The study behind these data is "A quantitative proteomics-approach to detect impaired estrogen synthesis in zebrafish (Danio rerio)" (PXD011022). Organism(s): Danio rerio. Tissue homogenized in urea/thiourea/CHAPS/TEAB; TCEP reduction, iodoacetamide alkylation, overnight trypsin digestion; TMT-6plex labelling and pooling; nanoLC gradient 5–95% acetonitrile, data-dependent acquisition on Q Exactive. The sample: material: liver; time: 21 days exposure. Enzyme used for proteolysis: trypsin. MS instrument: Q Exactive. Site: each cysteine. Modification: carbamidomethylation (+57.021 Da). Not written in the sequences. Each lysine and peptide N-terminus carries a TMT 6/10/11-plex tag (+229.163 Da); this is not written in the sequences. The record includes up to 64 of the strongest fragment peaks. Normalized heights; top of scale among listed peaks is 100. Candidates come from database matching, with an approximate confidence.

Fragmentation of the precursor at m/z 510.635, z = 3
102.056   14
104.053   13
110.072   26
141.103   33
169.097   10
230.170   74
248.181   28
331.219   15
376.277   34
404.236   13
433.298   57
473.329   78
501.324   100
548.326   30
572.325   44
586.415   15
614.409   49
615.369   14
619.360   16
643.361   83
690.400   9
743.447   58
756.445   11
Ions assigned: b3 501.324; a3 473.329; whole tag 230.170; b5 743.447; y2 433.298; b4 614.409; y1 376.277; int PA-CO 141.103; y3 548.326; y4 619.360; b1 331.219; a4 586.415; immonium E 102.056; int PA 169.097; y5 690.400
Best hit: TIGIEPAADGK [high, 99%]
PTMs: only the fixed ones; Theoretical neutral mass: 1528.8867 Da; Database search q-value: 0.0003; Protein: Large ribosomal subunit protein eL28 (rpl28, A0A286YBP4); Position in protein: 62-72; Measured neutral mass: 1528.883 Da; Order not fixed by the main ion series: I2-G3